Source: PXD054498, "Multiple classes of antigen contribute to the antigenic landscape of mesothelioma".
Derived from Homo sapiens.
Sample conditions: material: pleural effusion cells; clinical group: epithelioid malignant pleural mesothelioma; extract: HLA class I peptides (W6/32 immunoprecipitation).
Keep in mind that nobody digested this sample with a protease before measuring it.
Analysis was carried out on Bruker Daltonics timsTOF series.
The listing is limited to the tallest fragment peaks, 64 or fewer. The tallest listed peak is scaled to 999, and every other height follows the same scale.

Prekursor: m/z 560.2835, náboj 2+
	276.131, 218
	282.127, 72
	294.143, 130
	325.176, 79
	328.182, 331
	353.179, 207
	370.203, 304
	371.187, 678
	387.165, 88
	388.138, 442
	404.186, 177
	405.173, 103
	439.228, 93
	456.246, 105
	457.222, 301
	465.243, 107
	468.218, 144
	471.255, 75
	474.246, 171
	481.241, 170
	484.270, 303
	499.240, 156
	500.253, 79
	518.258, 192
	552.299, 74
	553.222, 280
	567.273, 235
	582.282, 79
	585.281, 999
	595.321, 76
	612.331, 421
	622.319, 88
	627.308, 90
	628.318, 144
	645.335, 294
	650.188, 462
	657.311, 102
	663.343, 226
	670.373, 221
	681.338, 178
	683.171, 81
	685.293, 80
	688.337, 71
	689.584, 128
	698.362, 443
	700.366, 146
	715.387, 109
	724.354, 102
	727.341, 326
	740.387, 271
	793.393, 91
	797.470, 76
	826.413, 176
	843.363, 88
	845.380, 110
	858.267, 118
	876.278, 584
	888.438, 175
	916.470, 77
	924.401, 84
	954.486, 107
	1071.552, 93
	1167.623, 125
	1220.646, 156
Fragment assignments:
y2-18	276.131
y2	294.143
b3	328.182
int. LEQ-18	353.179
int. QIQ	370.203
int. LEQ	371.187
y3-18	404.186
y3-17	405.173
b4	457.222
int. LEQI	484.270
int. EQIQ	499.240
y4-17	518.258
b5-18	567.273
b5	585.281
y5	663.343
a6	670.373
b6-17	681.338
b6	698.362
b7	826.413
y7-17	888.438
b8	954.486
Top hit: DVLEQIQQF 0.99
PTMs: none | Elemental formula: C50H78N12O17 | Monoisotopic mass: 1118.5608 Da | Bond coverage: 6 of 8 | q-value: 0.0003 | Protein: Bromodomain-containing protein 8 (BRD8, Q9H0E9) | Location: 803-811 | Organism: Homo sapiens | Order not shown by the fragments: D1-L3